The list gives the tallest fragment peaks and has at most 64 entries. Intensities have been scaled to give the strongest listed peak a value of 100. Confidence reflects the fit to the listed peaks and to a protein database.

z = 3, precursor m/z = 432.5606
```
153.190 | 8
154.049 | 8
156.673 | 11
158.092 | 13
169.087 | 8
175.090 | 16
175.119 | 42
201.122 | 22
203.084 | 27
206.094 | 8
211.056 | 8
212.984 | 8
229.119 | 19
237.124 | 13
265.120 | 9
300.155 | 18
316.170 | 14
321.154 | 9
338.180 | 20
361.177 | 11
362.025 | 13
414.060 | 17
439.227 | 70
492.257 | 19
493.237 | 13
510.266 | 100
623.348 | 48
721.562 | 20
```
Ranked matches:
* MALDIEIATYR | 0.99
Formula: C57H94N14O18S
Theoretical neutral mass: 1294.6591 Da
Error: +0.7 ppm
Share of listed intensity explained: 76%
Bonds covered: 7 of 10
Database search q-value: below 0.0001
Stretches of unproven order: M1-A2, D4-E6
Annotated peaks:
ion	m/z
y4	510.266
y3	439.227
y5	623.348
y1	175.119
b2	203.084
internal-LD-CO	201.122
y2	338.180
y4-H2O	492.257
internal-LD	229.119
internal-ALD	300.155
a2	175.090
b3	316.170
y1-NH3	158.092
y4-NH3	493.237
y2-NH3	321.154

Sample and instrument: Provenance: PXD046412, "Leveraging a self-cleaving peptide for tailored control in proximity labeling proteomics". Taxonomy: Homo sapiens. Digestion was done with trypsin. The instrument used was Q Exactive HF. The peak lists were processed by MaxQuant, which moves fragments of known charge to their 1+ m/z.